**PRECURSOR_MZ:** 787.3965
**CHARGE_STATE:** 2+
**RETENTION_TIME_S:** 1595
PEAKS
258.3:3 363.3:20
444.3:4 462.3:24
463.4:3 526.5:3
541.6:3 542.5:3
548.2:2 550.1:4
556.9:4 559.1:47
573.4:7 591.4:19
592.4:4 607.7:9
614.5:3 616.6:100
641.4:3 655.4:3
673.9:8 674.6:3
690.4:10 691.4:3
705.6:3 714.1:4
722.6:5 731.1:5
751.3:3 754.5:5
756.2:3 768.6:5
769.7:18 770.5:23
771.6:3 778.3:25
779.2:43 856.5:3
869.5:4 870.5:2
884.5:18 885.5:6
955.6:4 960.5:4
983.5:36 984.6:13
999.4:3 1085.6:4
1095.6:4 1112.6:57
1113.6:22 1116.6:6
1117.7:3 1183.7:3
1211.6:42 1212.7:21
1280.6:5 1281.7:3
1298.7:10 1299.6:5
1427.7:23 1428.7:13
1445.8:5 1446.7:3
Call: INDDRGNVVEVSEK (prob. 0.99)
Mods: none
Formula: C64H108N20O26
Matched intensity: 75%
Bonds covered: 10 of 13
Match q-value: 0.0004
Order taken from the database: I1-N2, G6-V8
Peak assignments:
mz,ion
363.3,y_3
462.3,y_4
591.4,y_5
690.4,y_6
960.5,y_9
1116.6,y_10
559.1,y_10²⁺
616.6,y_11²⁺
673.9,y_12²⁺
884.5,b_8
983.5,b_9
1112.6,b_10
1211.6,b_11
1298.7,b_12
1427.7,b_13
258.3,y_2-H2O
444.3,y_4-H2O
573.4,y_5-H2O
1095.6,b_10-NH3
1280.6,b_12-H2O
856.5,a_8
955.6,a_9
1183.7,a_11
778.3,parent-H2O²⁺
463.4,y_4 13C
592.4,y_5 13C
691.4,y_6 13C
984.6,b_9 13C
1113.6,b_10 13C
1117.7,y_10 13C
1212.7,b_11 13C
1299.6,b_12 13C
1428.7,b_13 13C

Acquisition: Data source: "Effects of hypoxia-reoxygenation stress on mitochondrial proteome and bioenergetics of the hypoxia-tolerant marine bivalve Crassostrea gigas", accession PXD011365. Species sampled: Magallana gigas. The sample: material: gill mitochondria. Proteins were subjected to digestion with trypsin. Spectra were acquired by CID fragmentation. Fragment masses are of low resolution, good to about 0.5 m/z.